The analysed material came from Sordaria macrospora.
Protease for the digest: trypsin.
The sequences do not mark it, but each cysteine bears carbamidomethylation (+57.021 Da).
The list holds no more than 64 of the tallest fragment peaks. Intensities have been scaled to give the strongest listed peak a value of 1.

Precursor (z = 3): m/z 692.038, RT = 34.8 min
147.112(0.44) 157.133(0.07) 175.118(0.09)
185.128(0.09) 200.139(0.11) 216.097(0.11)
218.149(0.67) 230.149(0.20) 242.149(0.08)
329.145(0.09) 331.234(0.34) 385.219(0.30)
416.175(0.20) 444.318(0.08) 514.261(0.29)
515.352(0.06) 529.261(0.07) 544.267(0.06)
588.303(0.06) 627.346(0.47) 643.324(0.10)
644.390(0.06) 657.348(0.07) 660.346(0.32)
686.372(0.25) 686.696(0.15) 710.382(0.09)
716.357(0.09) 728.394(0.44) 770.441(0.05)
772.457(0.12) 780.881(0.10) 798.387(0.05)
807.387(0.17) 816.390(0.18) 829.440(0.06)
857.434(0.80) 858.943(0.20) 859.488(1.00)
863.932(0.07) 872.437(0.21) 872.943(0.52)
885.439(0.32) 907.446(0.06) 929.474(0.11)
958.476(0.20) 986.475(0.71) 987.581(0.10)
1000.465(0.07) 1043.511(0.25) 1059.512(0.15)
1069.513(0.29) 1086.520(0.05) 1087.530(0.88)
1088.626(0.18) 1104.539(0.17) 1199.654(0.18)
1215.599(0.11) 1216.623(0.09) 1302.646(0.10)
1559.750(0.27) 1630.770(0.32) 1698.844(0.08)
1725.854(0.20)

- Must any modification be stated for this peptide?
  No, nothing to report.

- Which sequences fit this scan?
  RIDELTEETKSQEAIIAK, probability 99%

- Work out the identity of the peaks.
  147.11 (y1), 157.13 (AI-CO internal), 185.13 (AI internal), 200.14 (y2-H2O), 216.10 (SQ internal), 218.15 (y2), 230.15 (TK internal), 329.15 (QEA internal), 331.23 (y3), 385.22 (b3), 416.18 (SQEA internal), 444.32 (y4), 514.26 (b4), 515.35 (y5), 544.27 (b9++), 627.35 (b5), 643.32 (b11-NH3++), 644.39 (y6), 710.38 (b6-H2O), 728.39 (b6), 772.46 (y7), 807.39 (b14-NH3++), 829.44 (a7), 857.43 (b7), 859.49 (y8), 863.93 (b15-NH3++), 872.44 (b15++), 958.48 (a8), 986.48 (b8), 987.58 (y9), 1069.51 (b9-H2O), 1087.53 (b9), 1088.63 (y10), 1199.65 (y11-H2O), 1302.65 (b11), 1559.75 (b13), 1630.77 (b14), 1725.85 (b15-H2O)

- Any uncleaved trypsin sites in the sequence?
  The count is 2, after R1 and K10.

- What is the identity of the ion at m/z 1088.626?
  It is y10 at m/z 1088.626: the last 10 residues (TKSQEAIIAK), charge 1+.